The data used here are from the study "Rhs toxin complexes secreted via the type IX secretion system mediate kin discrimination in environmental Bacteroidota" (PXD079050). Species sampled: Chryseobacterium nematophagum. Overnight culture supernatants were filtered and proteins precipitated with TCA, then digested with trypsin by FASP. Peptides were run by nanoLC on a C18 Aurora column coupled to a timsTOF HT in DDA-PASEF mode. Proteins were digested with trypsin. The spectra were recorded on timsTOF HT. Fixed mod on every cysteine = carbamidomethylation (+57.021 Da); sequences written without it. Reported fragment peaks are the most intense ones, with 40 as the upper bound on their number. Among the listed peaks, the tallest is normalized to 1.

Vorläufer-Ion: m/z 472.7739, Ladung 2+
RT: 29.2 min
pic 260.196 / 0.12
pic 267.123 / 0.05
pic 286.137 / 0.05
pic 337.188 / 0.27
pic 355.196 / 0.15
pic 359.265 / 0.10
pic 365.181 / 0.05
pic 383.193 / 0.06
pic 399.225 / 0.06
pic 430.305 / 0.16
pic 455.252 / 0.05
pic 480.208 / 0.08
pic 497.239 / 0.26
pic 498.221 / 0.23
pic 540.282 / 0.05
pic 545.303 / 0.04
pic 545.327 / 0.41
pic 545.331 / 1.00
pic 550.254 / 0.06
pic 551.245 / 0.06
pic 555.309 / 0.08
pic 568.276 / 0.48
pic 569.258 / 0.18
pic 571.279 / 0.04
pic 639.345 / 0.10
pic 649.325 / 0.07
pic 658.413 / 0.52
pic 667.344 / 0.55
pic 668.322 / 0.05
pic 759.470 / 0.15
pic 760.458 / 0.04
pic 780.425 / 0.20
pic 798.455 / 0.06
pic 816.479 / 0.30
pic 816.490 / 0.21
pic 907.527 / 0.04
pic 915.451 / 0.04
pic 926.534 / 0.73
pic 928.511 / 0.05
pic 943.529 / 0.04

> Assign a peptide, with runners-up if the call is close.
QGTIDAVIK
Reliability: confident, 99%

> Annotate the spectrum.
{"260.196": "y2", "286.137": "internal DAV", "359.265": "y3", "383.193": "b4-NH3", "399.225": "internal IDAV", "430.305": "y4", "497.239": "b5-H2O", "498.221": "b5-NH3", "545.331": "y5", "568.276": "b6-H2O", "569.258": "b6-NH3", "658.413": "y6", "667.344": "b7-H2O", "668.322": "b7-NH3", "759.470": "y7", "780.425": "b8-H2O", "816.479": "y8"}

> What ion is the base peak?
The peak at m/z 545.331 is y5: the last 5 residues (DAVIK), charge 1+.

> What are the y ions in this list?
y2, y3, y4, y5, y6, y7 and y8.